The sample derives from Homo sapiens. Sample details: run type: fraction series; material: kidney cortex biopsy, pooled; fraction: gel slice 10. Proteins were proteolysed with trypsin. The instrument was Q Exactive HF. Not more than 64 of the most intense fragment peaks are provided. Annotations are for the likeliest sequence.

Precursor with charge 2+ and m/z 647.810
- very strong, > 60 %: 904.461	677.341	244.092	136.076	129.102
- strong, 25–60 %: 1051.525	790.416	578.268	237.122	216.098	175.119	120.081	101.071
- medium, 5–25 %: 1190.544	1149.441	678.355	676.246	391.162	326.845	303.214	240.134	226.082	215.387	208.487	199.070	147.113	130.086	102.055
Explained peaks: y1 +K 147.113, y2 +R 303.214, y4 +C[+57.0215]D 578.268, y5 +V 677.341, y6 +L 790.416, y7 +N 904.461, y8 +F 1051.525, b2 +NE 244.092, b3 +F 391.162, y1-H2O 129.102, y1-NH3 130.086, b2-H2O 226.082, a2 216.098, immonium E 102.055, immonium F 120.081
Potential peptides: {"NEFNLVC[+57.0215]DRK": "90%"}
Theoretical neutral mass: 1293.6136 Da
Cleavages seen: 7 of 9
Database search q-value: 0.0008
From protein: Solute carrier family 22 member 13 (SLC22A13, Q9Y226)
Position in protein: 125-134
Organism: Homo sapiens
Order not shown by the fragments: N1-E2, C7-D8